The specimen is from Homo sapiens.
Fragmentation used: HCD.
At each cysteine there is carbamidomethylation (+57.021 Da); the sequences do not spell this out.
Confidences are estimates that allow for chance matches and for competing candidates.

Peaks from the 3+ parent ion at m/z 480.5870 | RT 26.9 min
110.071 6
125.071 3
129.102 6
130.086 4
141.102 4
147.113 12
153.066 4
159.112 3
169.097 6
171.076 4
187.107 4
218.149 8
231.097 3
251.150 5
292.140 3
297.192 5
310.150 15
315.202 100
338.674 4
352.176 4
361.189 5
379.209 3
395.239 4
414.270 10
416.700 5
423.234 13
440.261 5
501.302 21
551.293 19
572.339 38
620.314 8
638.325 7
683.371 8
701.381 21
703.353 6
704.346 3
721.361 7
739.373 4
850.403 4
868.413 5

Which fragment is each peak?
147.113 -> y1 +K, 218.149 -> y2 +A, 315.202 -> y3 +P, 414.270 -> y4 +V, 501.302 -> y5 +S, 572.339 -> y6 +A, 701.381 -> y7 +E, 310.150 -> b3 +ATH, 423.234 -> b4 +L, 551.293 -> b5 +Q, 638.325 -> b6 +S, 739.373 -> b7 +T, 868.413 -> b8 +E, 129.102 -> y1-18, 130.086 -> y1-17, 297.192 -> y3-18, 683.371 -> y7-18, 292.140 -> b3-18, 620.314 -> b6-18, 721.361 -> b7-18, 850.403 -> b8-18, 395.239 -> a4, 141.102 -> PA-28 internal, 159.112 -> SV-28 internal, 169.097 -> PA internal, 187.107 -> SV internal, 231.097 -> TE internal, 251.150 -> HL internal, 379.209 -> HLQ internal, 110.071 -> Imm-H

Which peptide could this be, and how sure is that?
  ATHLQSTEASVPAK (0.99)

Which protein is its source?
Homeobox protein TGIF2LX (TGIF2LX, Q8IUE1), residues 132 to 145 (shared; other genes: 1).